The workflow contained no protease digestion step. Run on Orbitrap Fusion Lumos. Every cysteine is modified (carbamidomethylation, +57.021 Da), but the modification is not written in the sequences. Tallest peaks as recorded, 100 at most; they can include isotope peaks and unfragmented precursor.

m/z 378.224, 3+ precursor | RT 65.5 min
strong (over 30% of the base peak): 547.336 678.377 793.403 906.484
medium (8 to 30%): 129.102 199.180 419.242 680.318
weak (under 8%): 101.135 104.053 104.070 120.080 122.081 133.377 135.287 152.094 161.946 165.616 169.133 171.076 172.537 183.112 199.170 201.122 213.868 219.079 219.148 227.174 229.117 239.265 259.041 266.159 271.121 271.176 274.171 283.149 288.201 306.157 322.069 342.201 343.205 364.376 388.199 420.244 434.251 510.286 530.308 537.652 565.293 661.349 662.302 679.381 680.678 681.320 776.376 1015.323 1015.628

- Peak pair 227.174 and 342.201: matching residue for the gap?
  Measured gap 115.027 versus residue mass 115.027: a match to aspartate (D).

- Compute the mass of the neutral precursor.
  Neutral mass: 1131.650 Da; formula: (m/z − 1.00728) × 3.

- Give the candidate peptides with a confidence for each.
  * LLDLIMKRM, confident

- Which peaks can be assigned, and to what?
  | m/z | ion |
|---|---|
| 678.377 | y5 |
| 906.484 | y7 |
| 199.180 | a2 |
| 227.174 | b2 |
| 342.201 | b3 |
| 104.053 | immonium M |
| 565.293 | y4 |
| 306.157 | y2 |
| 434.251 | y3 |
| 283.149 | y4++ |
| 510.286 | y8++ |
| 661.349 | y5-NH3 |
| 679.381 | y5 isotope |
| 343.205 | b3 isotope |

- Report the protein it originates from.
  Ras-related protein Rab-27A (RAB27A, P51159, Homo sapiens), residues 177 to 185 (other genes whose proteins hold it: 1).

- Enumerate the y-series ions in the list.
  y2, y3, y4, y5, y7 and y8.